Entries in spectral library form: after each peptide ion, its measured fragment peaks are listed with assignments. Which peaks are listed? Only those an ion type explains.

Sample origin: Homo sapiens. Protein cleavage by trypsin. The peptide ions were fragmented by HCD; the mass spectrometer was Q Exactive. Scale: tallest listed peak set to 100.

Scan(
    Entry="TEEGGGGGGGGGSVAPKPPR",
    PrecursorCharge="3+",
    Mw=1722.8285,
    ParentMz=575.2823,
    mz_values=[102.055, 115.050, 159.076, 169.060, 172.071, 175.119, 187.071, 203.102, 213.087, 226.155, 229.093, 231.097, 259.091, 272.171, 297.191, 297.690, 333.209, 342.129, 352.197, 360.140, 369.224, 454.765, 483.281, 497.319, 511.791, 540.301, 568.812, 594.372, 597.322, 625.833, 654.346, 665.409, 682.855, 738.373, 747.374, 764.477, 851.512, 908.531, 965.553, 1022.573, 1079.594, 1136.618],
    intensity_values=[11, 6, 6, 7, 6, 14, 6, 100, 7, 16, 7, 76, 4, 9, 4, 7, 8, 5, 8, 7, 83, 5, 12, 6, 18, 25, 27, 86, 27, 19, 20, 46, 32, 10, 14, 14, 9, 9, 12, 13, 10, 7],
    ion=["immonium E", "int. GG", "int. EG-CO", "int. EG-H2O", "int. GGG", "y1", "int. EG", "a2", "b2-H2O", "int. PK", "int. GGGG", "b2", "int. EE", "y2", "int. APK", "y5++", "y6++", "b3-H2O", "y3-NH3", "b3", "y3", "y9++", "y10++", "y4", "y11++", "y12++", "y13++", "y5", "y14++", "y15++", "y16++", "y6", "y17++", "y18-H2O++", "y18++", "y7", "y8", "y9", "y10", "y11", "y12", "y13"]
)
Assignment confidence: confident